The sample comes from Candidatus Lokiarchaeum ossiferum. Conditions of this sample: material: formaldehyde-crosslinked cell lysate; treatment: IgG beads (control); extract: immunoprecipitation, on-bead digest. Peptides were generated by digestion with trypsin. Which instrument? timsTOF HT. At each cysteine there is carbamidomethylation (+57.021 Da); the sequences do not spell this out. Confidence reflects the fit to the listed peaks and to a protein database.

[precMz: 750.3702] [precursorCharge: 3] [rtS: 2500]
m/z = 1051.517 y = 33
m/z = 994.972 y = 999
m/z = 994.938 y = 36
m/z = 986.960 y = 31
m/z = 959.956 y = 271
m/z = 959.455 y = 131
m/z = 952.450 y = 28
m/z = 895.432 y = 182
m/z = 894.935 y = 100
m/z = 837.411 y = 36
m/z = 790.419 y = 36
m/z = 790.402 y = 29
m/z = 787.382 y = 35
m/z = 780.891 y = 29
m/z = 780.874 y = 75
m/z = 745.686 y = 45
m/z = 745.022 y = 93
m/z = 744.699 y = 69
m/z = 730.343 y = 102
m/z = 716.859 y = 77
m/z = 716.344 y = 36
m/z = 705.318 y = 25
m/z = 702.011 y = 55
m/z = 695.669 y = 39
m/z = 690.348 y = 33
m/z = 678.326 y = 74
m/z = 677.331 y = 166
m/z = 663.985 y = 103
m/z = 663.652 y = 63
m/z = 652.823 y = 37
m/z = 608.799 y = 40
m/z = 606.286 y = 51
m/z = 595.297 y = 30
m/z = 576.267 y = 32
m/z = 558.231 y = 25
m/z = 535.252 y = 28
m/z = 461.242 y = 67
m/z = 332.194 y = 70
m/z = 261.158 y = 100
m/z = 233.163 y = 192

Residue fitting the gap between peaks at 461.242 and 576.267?
The step is 115.025; aspartate (D) has residue mass 115.027 and matches it.

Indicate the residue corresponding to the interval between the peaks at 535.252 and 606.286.
That is a gap of 71.034, so it matches alanine (A) (residue mass 71.037).

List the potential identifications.
FIAEDLEQNRNEIAAVCEK
Chance of being right: 99%

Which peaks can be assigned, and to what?
994.972	y17^2+
959.956	y16^2+ M+1
233.163	a2
895.432	y15^2+ M+1
677.331	y6
959.455	y16^2+
663.985	y17^3+ M+1
730.343	b12^2+
894.935	y15^2+
261.158	b2
780.874	y13^2+
332.194	b3
744.699	p-17^3+
461.242	b4
663.652	y17^3+
606.286	y5
608.799	b10^2+
790.419	y7
716.344	y12^2+
837.411	y14^2+
1051.517	y18^2+
576.267	b5
595.297	y10^2+
535.252	y4